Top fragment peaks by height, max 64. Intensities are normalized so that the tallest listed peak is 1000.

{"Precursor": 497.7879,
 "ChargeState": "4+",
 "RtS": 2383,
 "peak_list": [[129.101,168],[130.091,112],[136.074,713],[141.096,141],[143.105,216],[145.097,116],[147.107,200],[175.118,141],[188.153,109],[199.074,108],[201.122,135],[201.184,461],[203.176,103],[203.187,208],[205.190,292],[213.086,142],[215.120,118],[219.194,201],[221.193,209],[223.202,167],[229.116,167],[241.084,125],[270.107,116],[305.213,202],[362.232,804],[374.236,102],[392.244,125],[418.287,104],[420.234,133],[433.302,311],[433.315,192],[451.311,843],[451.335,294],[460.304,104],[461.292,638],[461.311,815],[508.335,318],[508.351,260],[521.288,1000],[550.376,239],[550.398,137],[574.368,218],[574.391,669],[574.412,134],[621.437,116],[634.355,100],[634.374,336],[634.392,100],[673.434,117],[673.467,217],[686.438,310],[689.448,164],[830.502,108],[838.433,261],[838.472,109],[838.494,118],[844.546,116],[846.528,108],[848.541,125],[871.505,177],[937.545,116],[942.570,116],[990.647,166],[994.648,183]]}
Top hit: (+304.21)-GVIVESAYSDIVK(+304.21) - probable, 95%
Elemental formula: C76[13C]14H150N20[15N]2O27
Share of listed intensity explained: 33%
Cleavages seen: 6 of 12
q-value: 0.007
Protein's organism: Felis catus
Observed mass: 1987.122 Da
Order not shown by the fragments: E5-I11
Matched peaks:
- y1+, 451.311
- b2+, 461.311
- b1+, 362.232
- immonium Y, 136.074
- b3+, 574.391
- a2+, 433.302
- y2+, 550.376
- b4+, 673.467
- intact tag, 305.213
- b6-H2O+, 871.505
- b7-H2O+, 942.570

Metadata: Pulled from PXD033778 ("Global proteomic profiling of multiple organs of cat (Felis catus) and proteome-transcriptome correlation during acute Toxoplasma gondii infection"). Sample: Felis catus. Sample details: time: 7 days post-infection. Enzyme used for proteolysis: trypsin. What were the spectra measured on? TripleTOF 5600.